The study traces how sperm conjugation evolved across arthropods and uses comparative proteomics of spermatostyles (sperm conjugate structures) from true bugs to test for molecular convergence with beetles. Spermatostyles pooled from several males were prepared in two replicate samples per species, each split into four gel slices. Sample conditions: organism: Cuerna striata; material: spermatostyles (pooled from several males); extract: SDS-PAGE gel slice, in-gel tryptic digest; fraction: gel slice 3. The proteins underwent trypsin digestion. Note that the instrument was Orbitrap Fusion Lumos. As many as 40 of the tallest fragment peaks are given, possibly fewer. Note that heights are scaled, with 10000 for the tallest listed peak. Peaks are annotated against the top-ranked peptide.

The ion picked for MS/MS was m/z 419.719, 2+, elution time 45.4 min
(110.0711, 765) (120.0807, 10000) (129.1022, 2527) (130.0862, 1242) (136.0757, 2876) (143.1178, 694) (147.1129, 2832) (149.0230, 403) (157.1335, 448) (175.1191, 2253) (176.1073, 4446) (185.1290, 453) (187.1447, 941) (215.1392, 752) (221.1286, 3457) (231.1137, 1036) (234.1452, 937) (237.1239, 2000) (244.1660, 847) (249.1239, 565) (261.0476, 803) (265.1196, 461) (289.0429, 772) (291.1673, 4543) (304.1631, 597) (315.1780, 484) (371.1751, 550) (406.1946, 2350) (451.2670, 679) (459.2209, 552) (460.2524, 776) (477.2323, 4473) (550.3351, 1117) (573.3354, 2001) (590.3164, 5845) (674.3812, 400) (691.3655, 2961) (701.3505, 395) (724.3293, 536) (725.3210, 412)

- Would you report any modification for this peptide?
  Nope.

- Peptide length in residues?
  Its length is 8 residues.

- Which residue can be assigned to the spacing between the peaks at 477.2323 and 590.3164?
  The spacing comes out at 113.0841. That corresponds to leucine or isoleucine (L/I), residue mass 113.0841.

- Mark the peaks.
  y1 147.1129; y2 234.1452; y3 291.1673; y4 406.1946; y5 477.2323; y6 590.3164; y7 691.3655; b2 249.1239; y1-18 129.1022; y1-17 130.0862; y5-18 459.2209; b2-18 231.1137; a2 221.1286; internal LA-28 157.1335; internal LA 185.1290; internal TL-28 187.1447; internal TL 215.1392; immonium F 120.0807

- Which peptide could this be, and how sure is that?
  * FTLADGSK - 0.99

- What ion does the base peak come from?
  What appears at m/z 120.0807 is immonium F, namely the immonium ion of phenylalanine.

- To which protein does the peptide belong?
  Serpin domain-containing protein (g.34922, A0A1B6FTW1, Cuerna arida), residues 215 to 222 (other genes whose proteins hold it: 1).